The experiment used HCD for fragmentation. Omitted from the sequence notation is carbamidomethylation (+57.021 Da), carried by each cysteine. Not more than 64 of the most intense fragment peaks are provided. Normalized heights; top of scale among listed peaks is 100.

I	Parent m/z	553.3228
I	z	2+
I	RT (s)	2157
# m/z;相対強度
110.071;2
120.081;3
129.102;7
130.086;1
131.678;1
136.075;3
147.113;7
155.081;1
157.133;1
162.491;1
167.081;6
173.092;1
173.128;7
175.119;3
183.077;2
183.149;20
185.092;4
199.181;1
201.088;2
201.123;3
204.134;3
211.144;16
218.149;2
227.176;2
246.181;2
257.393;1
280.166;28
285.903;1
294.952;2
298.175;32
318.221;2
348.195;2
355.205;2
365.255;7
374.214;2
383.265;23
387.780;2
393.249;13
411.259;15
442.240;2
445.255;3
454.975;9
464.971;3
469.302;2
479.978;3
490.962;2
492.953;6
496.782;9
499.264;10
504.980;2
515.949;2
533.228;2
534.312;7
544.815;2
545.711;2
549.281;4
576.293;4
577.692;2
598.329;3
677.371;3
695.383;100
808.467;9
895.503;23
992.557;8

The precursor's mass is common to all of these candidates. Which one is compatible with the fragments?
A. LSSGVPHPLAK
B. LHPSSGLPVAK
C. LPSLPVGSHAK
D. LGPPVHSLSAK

Choice C, LPSLPVGSHAK. The matched b and y ions number 5 for A, 4 for B, 15 for C and 4 for D.

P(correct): 0.99
Labelled peaks: imm H = 110.071, y1-H2O = 129.102, y1-NH3 = 130.086, y1 = 147.113, internal PS-H2O = 167.081, a2 = 183.149, internal PS = 185.092, y2-NH3 = 201.123, b2 = 211.144, y2 = 218.149, b3-H2O = 280.166, b3 = 298.175, y7 2+ = 348.195, y3 = 355.205, a4 = 383.265, b4-H2O = 393.249, b4 = 411.259, y4 = 442.240, y10 2+ = 496.782, y5 = 499.264, internal PVGSHA = 549.281, y6 = 598.329, y7-H2O = 677.371, y7 = 695.383, y8 = 808.467, y9 = 895.503, y10 = 992.557